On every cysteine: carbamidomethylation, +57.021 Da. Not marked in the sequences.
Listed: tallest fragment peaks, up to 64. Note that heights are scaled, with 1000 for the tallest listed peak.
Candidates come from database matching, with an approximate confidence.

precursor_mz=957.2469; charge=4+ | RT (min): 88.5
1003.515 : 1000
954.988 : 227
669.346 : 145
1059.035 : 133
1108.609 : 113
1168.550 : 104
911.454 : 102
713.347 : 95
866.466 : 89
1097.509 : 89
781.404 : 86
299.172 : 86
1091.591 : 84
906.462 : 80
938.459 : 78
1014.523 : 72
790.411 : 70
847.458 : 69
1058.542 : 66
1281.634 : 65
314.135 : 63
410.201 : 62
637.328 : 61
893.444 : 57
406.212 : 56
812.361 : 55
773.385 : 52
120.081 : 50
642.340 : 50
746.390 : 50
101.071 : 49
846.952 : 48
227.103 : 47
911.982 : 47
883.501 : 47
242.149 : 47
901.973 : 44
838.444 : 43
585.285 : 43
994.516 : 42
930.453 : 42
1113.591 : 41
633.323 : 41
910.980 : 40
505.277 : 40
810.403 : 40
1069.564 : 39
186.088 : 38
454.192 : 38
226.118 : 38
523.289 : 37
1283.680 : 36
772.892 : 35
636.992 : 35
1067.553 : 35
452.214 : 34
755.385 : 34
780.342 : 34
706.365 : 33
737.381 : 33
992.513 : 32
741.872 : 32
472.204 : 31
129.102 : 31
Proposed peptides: {"QGIQLNKTPGAPESSALQPPPQSSEGLVGALMHVMQK": "high, 90%"}
Intensity explained: 74% | Backbone bonds with an ion: 15 of 36 | Observed mass: 3824.958 Da | Order not fixed by the main ion series: Q1-G2, Q4-T8, P9-A11, P12-A16, P21-L27, G29-L31, M35-K37
Fragment annotation:
101.071: a1
129.102: y1-H2O
186.088: b2
226.118: int(QP)
227.103: int(PE)
242.149: int(IQ)
299.172: b3
314.135: int(PES)
406.212: y3
410.201: b4-NH3
452.214: int(PGAPE)
472.204: int(PESSA)
505.277: y4
523.289: b5-NH3
585.285: int(PESSAL)
636.992: y18+++
637.328: b6-NH3
642.340: y5
669.346: y19+++
741.872: y14-NH3++
773.385: y6
781.404: b16-H2O++
790.411: b16++
838.444: b17-NH3++
846.952: b17++
847.458: b17++ M+1
866.466: b8-NH3
883.501: b8
901.973: b18-H2O++
906.462: y17++
910.980: b18++
954.988: y18++
994.516: y19-H2O++
1003.515: y19++
1014.523: y9
1058.542: y20-H2O++
1059.035: y20-NH3++
1067.553: y20++
1091.591: b11-NH3
1108.609: b11
1113.591: y10

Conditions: Sample species: Homo sapiens. Protease: trypsin. Fragmentation was done with HCD.